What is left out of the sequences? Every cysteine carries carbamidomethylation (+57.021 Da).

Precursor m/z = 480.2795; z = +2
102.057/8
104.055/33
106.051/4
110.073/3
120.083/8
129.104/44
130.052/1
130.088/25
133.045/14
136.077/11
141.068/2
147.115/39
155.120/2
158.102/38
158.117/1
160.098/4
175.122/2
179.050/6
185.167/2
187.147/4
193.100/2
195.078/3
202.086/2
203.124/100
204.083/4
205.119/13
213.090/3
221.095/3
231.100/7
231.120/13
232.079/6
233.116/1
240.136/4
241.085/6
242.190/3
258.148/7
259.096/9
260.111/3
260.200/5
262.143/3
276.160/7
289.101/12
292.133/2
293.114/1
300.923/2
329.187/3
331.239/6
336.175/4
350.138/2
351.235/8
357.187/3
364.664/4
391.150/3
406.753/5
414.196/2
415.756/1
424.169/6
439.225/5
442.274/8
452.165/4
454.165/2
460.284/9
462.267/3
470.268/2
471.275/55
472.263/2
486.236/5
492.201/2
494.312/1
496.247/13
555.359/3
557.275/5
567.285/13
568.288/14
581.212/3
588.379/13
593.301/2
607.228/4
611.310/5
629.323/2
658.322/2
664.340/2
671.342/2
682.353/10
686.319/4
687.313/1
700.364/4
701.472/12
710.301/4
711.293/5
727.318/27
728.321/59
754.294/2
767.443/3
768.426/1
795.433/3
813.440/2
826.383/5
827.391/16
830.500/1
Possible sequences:
- EEIKEAIK - 99%
PTMs: none
Monoisotopic mass: 958.5335 Da
Share of listed intensity explained: 34%
Bonds covered: 7 of 7
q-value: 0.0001
Fragment assignments: a1 = 102.057; y1-18 = 129.104; y1-17 = 130.088; y1 = 147.115; a2 = 231.100; b2-18 = 241.085; y2-18 = 242.190; b2 = 259.096; y2 = 260.200; internal-KEA = 329.187; y3 = 331.239; y6^2 = 351.235; y7-18^2 = 406.753; y7^2 = 415.756; y4-18 = 442.274; y4 = 460.284; precursor-18^2 = 471.275; y5 = 588.379; b5-18 = 611.310; b5 = 629.323; b6-18 = 682.353; b6 = 700.364; y6 = 701.472; b7-18 = 795.433; b7 = 813.440
Probable second peptide in the scan: MVCAGYEK [z=2] - b2 = 231.120; y2 = 276.160; b3 = 391.150; y3 = 439.225; y4 = 496.247; y5 = 567.285; y6 = 727.318; y7 = 826.383

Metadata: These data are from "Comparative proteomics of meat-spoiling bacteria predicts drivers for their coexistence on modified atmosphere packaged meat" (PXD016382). Protein cleavage by trypsin. The measurements used Q Exactive HF-X as the mass spectrometer and HCD for fragmentation.